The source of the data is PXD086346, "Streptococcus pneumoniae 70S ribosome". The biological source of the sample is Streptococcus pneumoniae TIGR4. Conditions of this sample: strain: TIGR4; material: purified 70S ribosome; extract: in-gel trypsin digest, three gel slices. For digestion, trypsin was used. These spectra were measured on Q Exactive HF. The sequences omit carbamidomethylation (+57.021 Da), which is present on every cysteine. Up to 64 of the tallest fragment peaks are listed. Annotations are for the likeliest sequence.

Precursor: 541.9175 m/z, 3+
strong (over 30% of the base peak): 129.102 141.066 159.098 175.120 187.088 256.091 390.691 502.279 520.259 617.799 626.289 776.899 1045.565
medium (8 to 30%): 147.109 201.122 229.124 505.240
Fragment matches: [(175.120, "y1"), (502.279, "y4"), (390.691, "y6²⁺"), (626.289, "y10²⁺"), (256.091, "b3-H2O")]
Putative peptide: ADSVEVQDYDGNRR
Posterior probability: 90%
Lower-ranked matches: n/a
Elemental formula: C65H102N22O27
Bond coverage: 4 of 13
Source protein: Glutamine--fructose-6-phosphate aminotransferase [isomerizing] (glmS, Q97SQ9)
Residues: 216-229
Neutral mass: 1622.731 Da
Residues the ladder does not order: A1-V4, E5-D8, Y9-D10, G11-R13